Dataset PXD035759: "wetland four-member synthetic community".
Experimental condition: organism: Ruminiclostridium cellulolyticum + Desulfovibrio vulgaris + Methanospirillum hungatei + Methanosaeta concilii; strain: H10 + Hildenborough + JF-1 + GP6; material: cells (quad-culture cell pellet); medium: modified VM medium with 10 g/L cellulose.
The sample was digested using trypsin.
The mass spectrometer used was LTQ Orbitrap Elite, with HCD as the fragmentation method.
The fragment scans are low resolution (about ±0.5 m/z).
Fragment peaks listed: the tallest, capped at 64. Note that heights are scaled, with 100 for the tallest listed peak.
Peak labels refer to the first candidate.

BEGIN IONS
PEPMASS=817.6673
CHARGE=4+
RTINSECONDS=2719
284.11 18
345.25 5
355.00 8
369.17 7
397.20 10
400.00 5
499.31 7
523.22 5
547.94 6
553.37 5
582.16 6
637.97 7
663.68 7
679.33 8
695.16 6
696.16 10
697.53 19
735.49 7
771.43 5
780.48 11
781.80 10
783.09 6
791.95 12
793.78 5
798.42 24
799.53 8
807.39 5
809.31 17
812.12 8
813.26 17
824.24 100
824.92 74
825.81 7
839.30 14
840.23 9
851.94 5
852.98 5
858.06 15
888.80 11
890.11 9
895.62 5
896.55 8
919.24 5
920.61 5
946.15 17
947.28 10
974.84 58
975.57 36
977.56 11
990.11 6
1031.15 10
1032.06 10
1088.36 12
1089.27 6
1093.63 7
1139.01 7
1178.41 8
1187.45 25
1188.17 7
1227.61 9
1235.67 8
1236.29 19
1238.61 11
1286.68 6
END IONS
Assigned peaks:
696.16: y13^2
839.30: y16^2 +NGD
888.80: y17^2 +V
946.15: y18^2 +D
974.84: y19^2 +G
1031.15: y20^2 +L
1088.36: y21^2 +N
1187.45: y23^2 +PT
791.95: y23^3
1235.67: y24^2 +P
824.24: y24^3
858.06: y25^3 +T
284.11: b3 +GPE
397.20: b4 +I
697.53: b8
798.42: b9 +T
895.62: b10 +P
1093.63: b12 +PT
1238.61: b26^2
679.33: b8-18
780.48: b9-18
369.17: a4
813.26: precursor-18^4
799.53: b9 13C
Top candidate: GPEIGGSVTPPTNLGDVNGDGNKDALDFAALKK, high, 99%
Modifications: none
Monoisotopic mass: 3266.6419 Da
Mass error: -0.6 ppm
Bonds covered: 13 of 32
Organism: Ruminiclostridium cellulolyticum
Order not fixed by the main ion series: G1-E3, G5-V8, P11-T12, N18-D20, G21-L26, D27-K33